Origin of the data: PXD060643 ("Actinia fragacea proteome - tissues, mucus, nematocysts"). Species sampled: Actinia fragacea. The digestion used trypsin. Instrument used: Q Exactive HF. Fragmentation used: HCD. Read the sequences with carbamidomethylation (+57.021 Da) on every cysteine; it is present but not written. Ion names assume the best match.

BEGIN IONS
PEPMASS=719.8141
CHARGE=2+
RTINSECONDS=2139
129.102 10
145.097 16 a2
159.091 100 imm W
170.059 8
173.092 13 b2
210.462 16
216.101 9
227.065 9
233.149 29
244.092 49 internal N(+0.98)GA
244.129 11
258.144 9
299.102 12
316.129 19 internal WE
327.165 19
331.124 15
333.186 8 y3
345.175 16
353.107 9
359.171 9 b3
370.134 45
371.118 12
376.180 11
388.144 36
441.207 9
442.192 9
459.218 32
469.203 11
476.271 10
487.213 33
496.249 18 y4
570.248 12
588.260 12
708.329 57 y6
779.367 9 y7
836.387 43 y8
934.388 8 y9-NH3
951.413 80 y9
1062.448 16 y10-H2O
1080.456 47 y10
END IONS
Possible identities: {"TAWEN(+0.98)GAPDYTGR": "99%"}
Mods: deamidation on N5; Calculated mass: 1437.6161 Da; Matched intensity: 55%; Cleavages seen: 8 of 12; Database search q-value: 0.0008; Protein: glycogenin glucosyltransferase (LOC116291870, A0A6P8HJB6)